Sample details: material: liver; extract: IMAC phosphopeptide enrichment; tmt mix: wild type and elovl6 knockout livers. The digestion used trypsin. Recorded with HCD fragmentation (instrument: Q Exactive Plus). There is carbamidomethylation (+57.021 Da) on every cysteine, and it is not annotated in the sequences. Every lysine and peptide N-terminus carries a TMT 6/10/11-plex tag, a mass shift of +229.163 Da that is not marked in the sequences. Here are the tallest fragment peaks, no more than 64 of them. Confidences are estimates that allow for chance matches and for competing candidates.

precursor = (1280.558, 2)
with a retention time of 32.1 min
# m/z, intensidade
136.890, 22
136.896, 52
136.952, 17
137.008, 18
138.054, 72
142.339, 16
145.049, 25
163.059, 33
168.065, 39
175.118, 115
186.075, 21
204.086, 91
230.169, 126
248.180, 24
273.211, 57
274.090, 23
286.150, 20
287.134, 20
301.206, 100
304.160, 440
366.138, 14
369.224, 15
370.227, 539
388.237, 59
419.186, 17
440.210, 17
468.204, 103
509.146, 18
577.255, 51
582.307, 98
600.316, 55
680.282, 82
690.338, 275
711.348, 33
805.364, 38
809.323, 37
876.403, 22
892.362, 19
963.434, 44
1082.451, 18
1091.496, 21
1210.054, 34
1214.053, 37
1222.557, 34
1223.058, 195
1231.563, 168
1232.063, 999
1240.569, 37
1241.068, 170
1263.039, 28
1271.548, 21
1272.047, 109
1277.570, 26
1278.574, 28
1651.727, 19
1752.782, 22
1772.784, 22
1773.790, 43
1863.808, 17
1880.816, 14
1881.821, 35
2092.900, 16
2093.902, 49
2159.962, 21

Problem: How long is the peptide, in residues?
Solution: 21 residues in total.

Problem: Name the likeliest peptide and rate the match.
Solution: AS(ph)PDETGSTQWQSADLGTDER - confident

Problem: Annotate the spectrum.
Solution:
y1: 175.12
intact tag: 230.17
a1: 273.21
y2-H2O: 286.15
y2-NH3: 287.13
b1: 301.21
y2: 304.16
b2-H3PO4: 370.23
y3: 419.19
a2: 440.21
b2: 468.20
y5: 577.26
b4-H3PO4: 582.31
b4: 680.28
y6: 690.34
b5-H3PO4: 711.35
y7: 805.36
b5: 809.32
y8: 876.40
b6-H2O: 892.36
y9: 963.43
y10: 1091.50
p-H3PO4^2+: 1231.56
p-H2O^2+: 1271.55
p-NH3^2+: 1272.05
y11: 1277.57
y11 13C: 1278.57
b15-H3PO4: 1772.78
b15-H3PO4 13C: 1773.79
y17: 1880.82
y19: 2092.90

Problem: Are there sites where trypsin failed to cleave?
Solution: There are none.

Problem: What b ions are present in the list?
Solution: b1, b2, b4 and b5.

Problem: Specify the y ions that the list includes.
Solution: y1, y2, y3, y5, y6, y7, y8, y9, y10, y11, y17 and y19.